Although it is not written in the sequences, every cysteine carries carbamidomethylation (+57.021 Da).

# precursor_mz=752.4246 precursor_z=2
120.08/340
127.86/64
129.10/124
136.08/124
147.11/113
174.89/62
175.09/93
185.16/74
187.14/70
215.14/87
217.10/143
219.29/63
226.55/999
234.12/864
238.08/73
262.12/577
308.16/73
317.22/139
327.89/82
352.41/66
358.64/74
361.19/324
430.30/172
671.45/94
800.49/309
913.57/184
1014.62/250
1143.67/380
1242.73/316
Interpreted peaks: 147.11 y1 +K; 317.22 y3 +GL; 430.30 y4 +I; 671.45 y6 +LQ; 800.49 y7 +E; 913.57 y8 +I; 1014.62 y9 +T; 1143.67 y10 +E; 1242.73 y11 +V; 262.12 b2 +NF; 361.19 b3 +V; 129.10 y1-H2O; 234.12 a2; 187.14 internal-TI-CO; 215.14 internal-TI; 120.08 imm. F
Top candidate: NFVETIELQIGLK
Estimated probability: 99%
Theoretical neutral mass: 1502.8344 Da
Precursor error: +0.1 ppm
Backbone bonds with an ion: 9 of 12

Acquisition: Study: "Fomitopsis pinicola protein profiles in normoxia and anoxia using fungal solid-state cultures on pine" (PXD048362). The analysed material came from Fomitopsis pinicola. The digestion used trypsin. Instrument = Orbitrap Exploris 480.